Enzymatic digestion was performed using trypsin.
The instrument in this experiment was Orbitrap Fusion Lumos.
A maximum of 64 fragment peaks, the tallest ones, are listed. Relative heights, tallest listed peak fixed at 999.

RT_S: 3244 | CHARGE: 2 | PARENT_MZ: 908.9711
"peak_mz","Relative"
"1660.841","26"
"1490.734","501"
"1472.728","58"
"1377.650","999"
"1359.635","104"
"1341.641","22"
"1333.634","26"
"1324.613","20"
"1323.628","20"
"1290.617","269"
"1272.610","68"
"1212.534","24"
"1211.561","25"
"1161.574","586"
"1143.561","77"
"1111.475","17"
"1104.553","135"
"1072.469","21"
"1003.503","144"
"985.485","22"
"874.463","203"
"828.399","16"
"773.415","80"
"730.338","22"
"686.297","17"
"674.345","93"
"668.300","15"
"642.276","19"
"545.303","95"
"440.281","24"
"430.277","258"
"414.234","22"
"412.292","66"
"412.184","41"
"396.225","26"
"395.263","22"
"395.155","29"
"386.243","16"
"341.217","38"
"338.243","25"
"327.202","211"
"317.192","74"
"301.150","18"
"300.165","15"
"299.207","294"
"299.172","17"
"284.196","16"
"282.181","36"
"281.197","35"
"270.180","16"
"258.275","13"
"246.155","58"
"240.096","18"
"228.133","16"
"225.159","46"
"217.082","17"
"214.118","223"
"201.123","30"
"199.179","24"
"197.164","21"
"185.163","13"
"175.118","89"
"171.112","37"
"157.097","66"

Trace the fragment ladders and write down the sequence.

Neutral mass 1815.928 Da (precursor m/z 908.9711, 2+).

The y-ion series, read from the C-terminus, with a start of 19.018 (water plus a proton):
y1 175.118: +156.100 = R
y2 246.155: +71.037 = A
y3 317.192: +71.037 = A
y4 430.277: +113.085 = L/I
y5 545.303: +115.026 = D
y6 674.345: +129.042 = E
y7 773.415: +99.070 = V
y8 874.463: +101.048 = T
y9 1003.503: +129.040 = E
y10 1104.553: +101.050 = T
y11 1161.574: +57.021 = G
y12 1290.617: +129.043 = E
y13 1377.650: +87.033 = S
y14 1490.734: +113.084 = L/I
y16 1660.841: +170.107 = possibly A + V, or G + L/I (order not shown)
Remainder from the last y ion to MH+: 156.09 = possibly R, or G + V (order not shown)

b series, read from the N-terminus, starting from a proton (1.007):
b 157.097: +156.090 = possibly R, or G + V (order not shown)
b 214.118: +57.021 = G
b 327.202: +113.084 = L/I
b 440.281: +113.079 = L/I

Result: [156.090 Da]GLLSEGTETVEDLAAR, incomplete where a mass is shown. I and L are not distinguished.

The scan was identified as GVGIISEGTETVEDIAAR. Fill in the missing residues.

GV accounts for the 156.090 gap (calc. 156.090).
Its calculated mass is 1815.921 Da, and the precursor gives 1815.928.

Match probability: 99%
Peak labels: 157.097 (b(2)), 171.112 (int(GI)), 175.118 (y(1)), 201.123 (int(IS)), 214.118 (b(3)), 217.082 (int(SE)), 246.155 (y(2)), 270.180 (int(VGI)), 284.196 (int(GII)), 299.207 (a(4)), 300.165 (y(3)-17), 317.192 (y(3)), 327.202 (b(4)), 412.292 (a(5)), 430.277 (y(4)), 440.281 (b(5)), 545.303 (y(5)), 674.345 (y(6)), 773.415 (y(7)), 874.463 (y(8)), 985.485 (y(9)-18), 1003.503 (y(9)), 1104.553 (y(10)), 1143.561 (y(11)-18), 1161.574 (y(11)), 1290.617 (y(12)), 1359.635 (y(13)-18), 1377.650 (y(13)), 1472.728 (y(14)-18), 1490.734 (y(14)), 1660.841 (y(16))